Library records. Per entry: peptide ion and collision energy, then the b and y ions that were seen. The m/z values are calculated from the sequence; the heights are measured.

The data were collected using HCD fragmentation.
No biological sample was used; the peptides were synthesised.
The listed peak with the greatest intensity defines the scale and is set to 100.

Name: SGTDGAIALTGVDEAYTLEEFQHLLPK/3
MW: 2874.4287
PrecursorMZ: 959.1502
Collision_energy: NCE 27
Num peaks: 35
145.061 3 b(2)+
147.113 3 y(1)+
244.166 84 y(2)+
246.108 12 b(3)+
357.250 23 y(3)+
361.135 17 b(4)+
418.157 3 b(5)+
470.334 4 y(4)+
489.194 51 b(6)+
602.278 36 b(7)+
607.393 9 y(5)+
673.315 29 b(8)+
735.451 8 y(6)+
786.399 13 b(9)+
859.443 15 y(14)++
882.520 11 y(7)+
887.447 11 b(10)+
916.957 11 y(15)++
966.491 7 y(16)++
995.002 40 y(17)++
1011.562 16 y(8)+
1045.526 62 y(18)++
1102.068 55 y(19)++
1137.586 100 y(20)++
1140.605 20 y(9)+
1194.128 41 y(21)++
1229.647 9 y(22)++
1253.689 15 y(10)+
1258.158 4 y(23)++
1316.642 6 b(25)++
1354.737 21 y(11)+
1517.800 12 y(12)+
1588.837 7 y(13)+
1717.880 3 y(14)+
1832.906 4 y(15)+

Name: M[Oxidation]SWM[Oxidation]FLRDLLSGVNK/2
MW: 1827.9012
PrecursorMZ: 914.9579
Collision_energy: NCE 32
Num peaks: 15
147.113 39 y(1)+
235.075 11 b(2)+
261.156 100 y(2)+
417.246 33 y(4)+
421.154 10 b(3)+
504.278 36 y(5)+
550.239 17 b(8)++
617.362 13 y(6)+
730.446 12 y(7)+
797.924 12 y(13)++
841.440 10 y(14)++
1114.658 7 y(10)+
1212.554 8 b(9)+
1325.638 9 b(10)+
1568.760 13 b(13)+

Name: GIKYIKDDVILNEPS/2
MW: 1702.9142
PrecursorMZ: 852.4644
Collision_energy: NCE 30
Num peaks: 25
106.050 4 y(1)+
171.113 1 b(2)+
203.103 100 y(2)+
299.208 3 b(3)+
332.145 3 y(3)+
446.188 2 y(4)+
462.271 9 b(4)+
559.272 2 y(5)+
573.332 4 b(10)++
575.355 10 b(5)+
629.874 3 b(11)++
672.356 2 y(6)+
686.895 6 b(12)++
703.450 2 b(6)+
751.417 12 b(13)++
818.477 1 b(7)+
933.504 4 b(8)+
1032.572 11 b(9)+
1129.573 2 y(10)+
1145.656 17 b(10)+
1242.658 2 y(11)+
1258.741 14 b(11)+
1372.783 8 b(12)+
1405.721 2 y(12)+
1501.826 21 b(13)+

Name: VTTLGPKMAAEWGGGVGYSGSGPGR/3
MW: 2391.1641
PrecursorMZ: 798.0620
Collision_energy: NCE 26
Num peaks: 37
175.119 3 y(1)+
201.123 4 b(2)+
329.193 3 y(3)+
386.215 8 y(4)+
472.277 3 b(5)+
473.247 4 y(5)+
530.268 19 y(6)+
554.263 2 y(13)++
617.300 32 y(7)+
643.334 6 b(12)++
647.302 6 y(14)++
671.845 6 b(13)++
700.356 3 b(14)++
728.866 16 b(15)++
778.401 3 b(16)++
780.363 21 y(8)+
806.911 2 b(17)++
828.465 2 b(8)+
837.385 100 y(9)+
899.502 2 b(9)+
936.453 8 y(10)+
960.470 1 b(20)++
960.955 3 y(20)++
970.539 6 b(10)+
989.465 2 y(21)++
993.475 7 y(11)+
1050.496 13 y(12)+
1096.531 3 y(23)++
1099.582 21 b(11)+
1107.518 19 y(13)+
1109.533 2 b(24)++
1285.661 6 b(12)+
1293.597 2 y(14)+
1342.682 3 b(13)+
1399.704 2 b(14)+
1456.725 8 b(15)+
1612.815 2 b(17)+

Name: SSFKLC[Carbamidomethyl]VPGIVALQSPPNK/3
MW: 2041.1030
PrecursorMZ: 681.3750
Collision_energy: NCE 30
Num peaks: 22
131.081 10 y(2)++
147.113 45 y(1)+
228.134 20 y(4)++
261.156 27 y(2)+
358.208 13 y(3)+
455.261 100 y(4)+
460.239 15 b(8)++
477.274 13 y(9)++
488.750 14 b(9)++
542.293 53 y(5)+
545.292 32 b(10)++
594.826 13 b(11)++
630.344 17 b(12)++
670.352 34 y(6)+
783.436 32 y(7)+
822.418 57 b(7)+
854.473 68 y(8)+
948.506 27 b(18)++
953.541 50 y(9)+
976.492 61 b(9)+
1089.576 38 b(10)+
1259.682 18 b(12)+

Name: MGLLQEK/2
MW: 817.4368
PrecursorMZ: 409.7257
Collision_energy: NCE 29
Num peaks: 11
147.113 5 y(1)+
189.069 20 b(2)+
259.153 1 y(4)++
276.155 13 y(2)+
302.153 8 b(3)+
315.695 1 y(5)++
404.214 12 y(3)+
415.237 1 b(4)+
517.298 31 y(4)+
630.382 17 y(5)+
687.404 100 y(6)+

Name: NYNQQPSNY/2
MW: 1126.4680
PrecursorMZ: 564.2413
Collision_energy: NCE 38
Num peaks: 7
182.081 100 y(1)+
278.114 40 b(2)+
296.124 16 y(2)+
392.156 15 b(3)+
480.209 23 y(4)+
520.215 24 b(4)+
850.369 26 y(7)+

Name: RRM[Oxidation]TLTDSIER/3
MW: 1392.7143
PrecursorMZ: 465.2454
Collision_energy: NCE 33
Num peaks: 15
157.108 12 b(2)++
175.119 100 y(1)+
304.162 12 y(2)+
417.246 9 y(3)+
445.729 34 b(7)++
460.245 13 b(3)+
489.245 19 b(8)++
504.278 82 y(4)+
545.787 7 b(9)++
610.309 12 b(10)++
619.305 50 y(5)+
619.314 50 y(10)++
720.352 44 y(6)+
833.436 19 y(7)+
934.484 11 y(8)+

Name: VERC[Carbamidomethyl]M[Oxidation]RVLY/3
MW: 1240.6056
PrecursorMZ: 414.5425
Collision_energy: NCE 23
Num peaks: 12
182.081 34 y(1)+
193.113 1 b(3)++
229.118 3 b(2)+
295.165 3 y(2)+
424.697 7 b(6)++
474.231 21 b(7)++
507.255 26 y(7)++
530.773 100 b(8)++
550.335 1 y(4)+
571.776 91 y(8)++
697.370 1 y(5)+
857.401 1 y(6)+

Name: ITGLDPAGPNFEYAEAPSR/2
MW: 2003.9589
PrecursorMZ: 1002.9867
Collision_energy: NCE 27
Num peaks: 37
175.119 2 y(1)+
215.139 16 b(2)+
262.151 1 y(2)+
272.160 12 b(3)+
359.204 25 y(3)+
385.245 5 b(4)+
430.241 22 y(4)+
500.271 35 b(5)+
559.283 7 y(5)+
597.324 1 b(6)+
630.321 10 y(6)+
640.799 3 y(11)++
668.361 13 b(7)+
704.828 1 y(13)++
725.383 14 b(8)+
753.355 100 y(14)++
793.384 12 y(7)+
810.868 15 y(15)++
895.921 5 y(17)++
922.427 9 y(8)+
936.479 1 b(10)+
946.445 4 y(18)++
1069.495 6 y(9)+
1083.547 2 b(11)+
1183.538 1 y(10)+
1212.589 2 b(12)+
1280.591 28 y(11)+
1337.612 31 y(12)+
1375.653 1 b(13)+
1408.649 9 y(13)+
1446.690 1 b(14)+
1505.702 55 y(14)+
1575.733 2 b(15)+
1620.729 11 y(15)+
1646.770 2 b(16)+
1733.813 1 y(16)+
1790.834 1 y(17)+

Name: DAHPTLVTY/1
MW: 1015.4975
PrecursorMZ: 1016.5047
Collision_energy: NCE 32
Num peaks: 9
283.129 6 y(2)+
324.130 100 b(3)+
421.183 5 b(4)+
522.231 20 b(5)+
635.315 33 b(6)+
693.382 21 y(6)+
734.383 38 b(7)+
830.441 4 y(7)+
835.431 8 b(8)+

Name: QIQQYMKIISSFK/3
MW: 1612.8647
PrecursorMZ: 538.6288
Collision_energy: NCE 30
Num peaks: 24
147.113 40 y(1)+
234.626 1 y(4)++
242.150 19 b(2)+
291.168 2 y(5)++
294.181 25 y(2)+
347.710 3 y(6)++
370.208 10 b(3)+
381.213 18 y(3)+
411.758 31 y(7)++
468.245 96 y(4)+
477.278 18 y(8)++
498.267 3 b(4)+
517.279 2 b(8)++
558.810 41 y(9)++
581.329 100 y(5)+
622.839 52 y(10)++
661.330 6 b(5)+
686.868 58 y(11)++
694.413 85 y(6)+
743.410 18 y(12)++
792.371 2 b(6)+
822.508 41 y(7)+
953.549 22 y(8)+
1116.612 12 y(9)+